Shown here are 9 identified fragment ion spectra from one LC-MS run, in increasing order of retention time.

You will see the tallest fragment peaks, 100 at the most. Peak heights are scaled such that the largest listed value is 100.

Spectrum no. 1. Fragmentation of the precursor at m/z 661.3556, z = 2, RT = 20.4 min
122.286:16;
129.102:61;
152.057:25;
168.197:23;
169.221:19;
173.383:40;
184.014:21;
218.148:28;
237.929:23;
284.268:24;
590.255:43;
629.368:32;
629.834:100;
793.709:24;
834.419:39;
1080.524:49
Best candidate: KIVM(ox)TTEDGIAK
ID confidence: very likely, 90%
Precursor error: +0.6 ppm
From protein: Protein translocase subunit SecA (secA, A0A0D8FVV7)
Location: 258-269
Protein's organism: Ferrimicrobium acidiphilum
Stretches of unproven order: K1-I2, V3-M4, T5-I10, A11-K12
Matched peaks: 129.102 [y1-H2O]; 218.148 [y2]; 834.419 [y8]; 1080.524 [y10]

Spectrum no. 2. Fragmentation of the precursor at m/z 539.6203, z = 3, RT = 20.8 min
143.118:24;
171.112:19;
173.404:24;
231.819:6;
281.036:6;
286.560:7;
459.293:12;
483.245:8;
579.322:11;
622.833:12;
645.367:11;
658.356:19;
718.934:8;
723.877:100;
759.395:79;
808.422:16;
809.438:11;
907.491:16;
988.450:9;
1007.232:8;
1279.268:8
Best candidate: VAMASHLVYGEPSKK
ID confidence: near certain, 99%
Precursor error: -0.1 ppm
From protein: UDP-N-acetylmuramoyl-L-alanyl-D-glutamate--2,6-diaminopimelate ligase (murE2, A0A0D8FTN9)
Location: 89-103
Protein's organism: Ferrimicrobium acidiphilum
Stretches of unproven order: H6-L7, Y9-E11, P12-K15
Matched peaks: 143.118 [a2]; 171.112 [b2]; 459.293 [y4]; 579.322 [y10 2+]; 622.833 [y11 2+]; 658.356 [y12 2+]; 723.877 [y13 2+]; 759.395 [y14 2+]; 808.422 [y7]; 809.438 [b8]; 907.491 [y8]

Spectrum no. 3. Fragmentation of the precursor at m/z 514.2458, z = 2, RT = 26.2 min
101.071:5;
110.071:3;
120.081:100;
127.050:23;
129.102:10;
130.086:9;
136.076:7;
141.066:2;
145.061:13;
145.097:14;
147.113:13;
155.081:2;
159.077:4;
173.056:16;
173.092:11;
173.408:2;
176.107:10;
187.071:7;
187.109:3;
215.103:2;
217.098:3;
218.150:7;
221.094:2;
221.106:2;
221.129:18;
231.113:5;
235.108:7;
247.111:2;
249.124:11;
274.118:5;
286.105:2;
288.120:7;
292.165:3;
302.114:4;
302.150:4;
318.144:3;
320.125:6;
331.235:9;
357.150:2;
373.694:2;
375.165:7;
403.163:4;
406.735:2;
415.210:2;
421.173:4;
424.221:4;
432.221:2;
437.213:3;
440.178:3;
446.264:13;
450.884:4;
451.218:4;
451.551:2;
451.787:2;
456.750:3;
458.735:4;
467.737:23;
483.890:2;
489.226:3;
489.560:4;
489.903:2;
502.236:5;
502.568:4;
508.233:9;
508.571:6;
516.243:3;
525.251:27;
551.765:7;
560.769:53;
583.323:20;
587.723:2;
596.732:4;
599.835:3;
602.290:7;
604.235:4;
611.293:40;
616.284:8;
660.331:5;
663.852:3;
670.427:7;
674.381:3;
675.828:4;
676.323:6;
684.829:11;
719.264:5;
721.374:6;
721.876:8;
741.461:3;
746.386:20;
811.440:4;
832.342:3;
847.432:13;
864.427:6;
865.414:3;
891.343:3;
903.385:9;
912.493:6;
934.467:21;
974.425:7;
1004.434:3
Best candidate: YGFVEEAGR
ID confidence: very likely, 85%
Precursor error: -0.0 ppm
From protein: Helix-turn-helix domain protein (FEAC_27780, A0A0D8FQS2)
Location: 68-76
Protein's organism: Ferrimicrobium acidiphilum
Stretches of unproven order: V4-E5, E6-R9
Matched peaks: 120.081 [F immonium]; 136.076 [Y immonium]; 221.094 [b2]; 432.221 [y4]; 660.331 [y6]; 864.427 [y8]
Probably co-isolated: GDFTADSTYHDLAK, 3+, precursor 514.24. Ions: 147.113 [y1]; 173.056 [b2]; 218.150 [y2]; 320.125 [b3]; 331.235 [y3]; 421.173 [b4]; 446.264 [y4]; 583.323 [y5]; 746.386 [y6]; 847.432 [y7]; 934.467 [y8]

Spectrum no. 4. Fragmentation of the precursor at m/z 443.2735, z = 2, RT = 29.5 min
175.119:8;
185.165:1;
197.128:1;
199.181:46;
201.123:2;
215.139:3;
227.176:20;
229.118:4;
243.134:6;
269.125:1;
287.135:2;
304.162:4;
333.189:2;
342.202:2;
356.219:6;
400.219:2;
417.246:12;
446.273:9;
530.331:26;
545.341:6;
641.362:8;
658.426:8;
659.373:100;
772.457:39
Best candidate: ILEIIER
ID confidence: near certain, 99%
Precursor error: -0.8 ppm
From protein: biotin carboxylase (accA1, A0A0D8FYI1)
Location: 66-72
Protein's organism: Ferrimicrobium acidiphilum
Stretches of unproven order: none
Matched peaks: 175.119 [y1]; 199.181 [a2]; 215.139 [internal LE-CO]; 227.176 [b2]; 243.134 [internal LE]; 287.135 [y2-NH3]; 304.162 [y2]; 356.219 [b3]; 400.219 [y3-NH3]; 417.246 [y3]; 530.331 [y4]; 641.362 [y5-H2O]; 659.373 [y5]; 772.457 [y6]

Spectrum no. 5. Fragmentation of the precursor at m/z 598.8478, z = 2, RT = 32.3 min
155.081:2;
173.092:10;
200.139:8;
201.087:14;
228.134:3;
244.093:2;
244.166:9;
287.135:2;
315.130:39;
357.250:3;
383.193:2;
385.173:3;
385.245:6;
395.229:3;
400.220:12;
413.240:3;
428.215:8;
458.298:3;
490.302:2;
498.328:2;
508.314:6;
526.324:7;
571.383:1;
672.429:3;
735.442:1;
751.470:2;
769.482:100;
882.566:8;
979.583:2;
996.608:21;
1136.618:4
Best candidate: AENLPTLTLPK
ID confidence: near certain, 99%
Precursor error: -0.2 ppm
From protein: Cysteine-rich secretory protein family protein (FEAC_13360, A0A0D8FV72)
Location: 75-85
Protein's organism: Ferrimicrobium acidiphilum
Stretches of unproven order: A1-E2, P10-K11
Matched peaks: 173.092 [a2]; 200.139 [internal NL-CO]; 201.087 [b2]; 228.134 [internal NL]; 244.093 [internal EN]; 244.166 [y2]; 287.135 [a3]; 315.130 [b3]; 357.250 [y3]; 385.245 [y7 2+]; 400.220 [a4]; 413.240 [internal PTLT]; 428.215 [b4]; 458.298 [y4]; 526.324 [internal PTLTL]; 571.383 [y5]; 672.429 [y6]; 751.470 [y7-H2O]; 769.482 [y7]; 882.566 [y8]; 979.583 [y9-NH3]; 996.608 [y9]

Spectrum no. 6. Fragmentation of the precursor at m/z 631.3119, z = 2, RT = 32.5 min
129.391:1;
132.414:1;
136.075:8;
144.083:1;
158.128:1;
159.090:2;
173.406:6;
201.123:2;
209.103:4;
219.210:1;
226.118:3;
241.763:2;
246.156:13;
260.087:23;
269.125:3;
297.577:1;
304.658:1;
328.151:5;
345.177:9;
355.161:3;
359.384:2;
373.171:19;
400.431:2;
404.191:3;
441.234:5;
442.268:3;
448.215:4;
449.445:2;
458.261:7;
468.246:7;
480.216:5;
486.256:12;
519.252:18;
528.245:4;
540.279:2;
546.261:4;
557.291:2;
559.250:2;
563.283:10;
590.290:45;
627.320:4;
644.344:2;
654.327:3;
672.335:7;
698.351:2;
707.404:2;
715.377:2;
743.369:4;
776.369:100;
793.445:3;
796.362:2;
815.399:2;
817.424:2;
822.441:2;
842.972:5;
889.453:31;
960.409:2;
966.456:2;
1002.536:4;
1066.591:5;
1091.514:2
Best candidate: SGDLLWAASDAR
ID confidence: near certain, 99%
Precursor error: -0.5 ppm
From protein: Pyruvate dehydrogenase E1 component (aceE, A0A0D8FY29)
Location: 665-676
Protein's organism: Ferrimicrobium acidiphilum
Stretches of unproven order: S1-D3, S9-D10, A11-R12
Matched peaks: 159.090 [W immonium]; 246.156 [y2]; 260.087 [b3]; 345.177 [a4]; 355.161 [b4-H2O]; 373.171 [b4]; 448.215 [y4]; 458.261 [a5]; 468.246 [b5-H2O]; 486.256 [b5]; 519.252 [y5]; 590.290 [y6]; 644.344 [a6]; 654.327 [b6-H2O]; 672.335 [b6]; 715.377 [a7]; 743.369 [b7]; 776.369 [y7]; 889.453 [y8]; 1002.536 [y9]

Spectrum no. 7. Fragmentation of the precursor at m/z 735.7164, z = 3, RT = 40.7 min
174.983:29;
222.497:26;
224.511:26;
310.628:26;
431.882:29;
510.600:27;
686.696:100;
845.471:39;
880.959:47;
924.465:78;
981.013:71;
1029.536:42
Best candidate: FPLSSAWAISHYGVNLSDLK
ID confidence: very likely, 90%
Precursor error: +0.3 ppm
From protein: Alpha/beta hydrolase family protein (FEAC_21100, A0A0D8FS68)
Location: 163-182
Protein's organism: Ferrimicrobium acidiphilum
Stretches of unproven order: S5-Y12, G13-K20
Matched peaks: 686.696 [y19 3+]; 845.471 [y8]; 880.959 [y16 2+]; 924.465 [y17 2+]; 981.013 [y18 2+]; 1029.536 [y19 2+]

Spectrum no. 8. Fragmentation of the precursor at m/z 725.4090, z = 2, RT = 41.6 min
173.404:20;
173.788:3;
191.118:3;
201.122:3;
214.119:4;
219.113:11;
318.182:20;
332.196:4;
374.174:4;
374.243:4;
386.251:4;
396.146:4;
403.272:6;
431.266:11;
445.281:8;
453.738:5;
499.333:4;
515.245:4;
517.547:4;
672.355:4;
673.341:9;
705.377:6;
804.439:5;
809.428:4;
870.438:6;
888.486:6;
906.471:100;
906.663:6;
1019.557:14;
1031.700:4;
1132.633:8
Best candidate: FAVLLPGGGSFGISK
ID confidence: very likely, 90%
Precursor error: +0.5 ppm
From protein: Ribonuclease G (rng, A0A0D8FY37)
Location: 227-241
Protein's organism: Ferrimicrobium acidiphilum
Stretches of unproven order: F1-A2, P6-K15
Matched peaks: 191.118 [a2]; 201.122 [internal IS]; 219.113 [b2]; 318.182 [b3]; 403.272 [a4]; 431.266 [b4]; 453.738 [y10 2+]; 906.471 [y10]; 1019.557 [y11]; 1132.633 [y12]

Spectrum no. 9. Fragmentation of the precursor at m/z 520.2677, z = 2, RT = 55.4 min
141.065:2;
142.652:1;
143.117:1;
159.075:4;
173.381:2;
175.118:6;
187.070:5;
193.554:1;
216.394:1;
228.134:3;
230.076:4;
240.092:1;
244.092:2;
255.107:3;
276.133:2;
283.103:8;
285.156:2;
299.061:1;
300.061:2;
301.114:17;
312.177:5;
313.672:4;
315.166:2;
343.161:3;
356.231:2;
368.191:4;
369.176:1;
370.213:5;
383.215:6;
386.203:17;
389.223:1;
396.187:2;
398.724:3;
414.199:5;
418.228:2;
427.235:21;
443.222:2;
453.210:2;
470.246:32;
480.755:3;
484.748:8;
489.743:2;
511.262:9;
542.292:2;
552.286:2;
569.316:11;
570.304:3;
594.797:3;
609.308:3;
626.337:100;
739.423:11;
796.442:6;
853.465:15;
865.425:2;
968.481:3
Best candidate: ADGGIGVSAHR
ID confidence: near certain, 99%
Precursor error: +0.2 ppm
From protein: Cytochrome aa3 subunit 3 (FEAC_24980, A0A0D8FRA8)
Location: 175-185
Protein's organism: Ferrimicrobium acidiphilum
Stretches of unproven order: none
Matched peaks: 159.075 [a2]; 175.118 [y1]; 187.070 [b2]; 228.134 [internal GGI]; 230.076 [internal DGG]; 244.092 [b3]; 283.103 [b4-H2O]; 285.156 [internal GGIG]; 301.114 [b4]; 312.177 [y2]; 313.672 [y6 2+]; 315.166 [internal GVSA]; 343.161 [internal DGGI]; 370.213 [y7 2+]; 383.215 [y3]; 386.203 [a5]; 396.187 [b5-H2O]; 398.724 [y8 2+]; 414.199 [b5]; 418.228 [y9-H2O 2+]; 427.235 [y9 2+]; 453.210 [b6-H2O]; 470.246 [y4]; 484.748 [y10 2+]; 511.262 [parent-H2O 2+]; 569.316 [y5]; 609.308 [y6-NH3]; 626.337 [y6]; 739.423 [y7]; 796.442 [y8]; 853.465 [y9]; 968.481 [y10]

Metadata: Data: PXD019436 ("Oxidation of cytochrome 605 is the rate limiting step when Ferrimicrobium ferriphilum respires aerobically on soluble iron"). Source species: Ferrimicrobium acidiphilum DSM 19497. Sample conditions: strain: DSM 19497; material: cells. Proteolytic enzyme: trypsin. Instrument and fragmentation method: Orbitrap Fusion, HCD.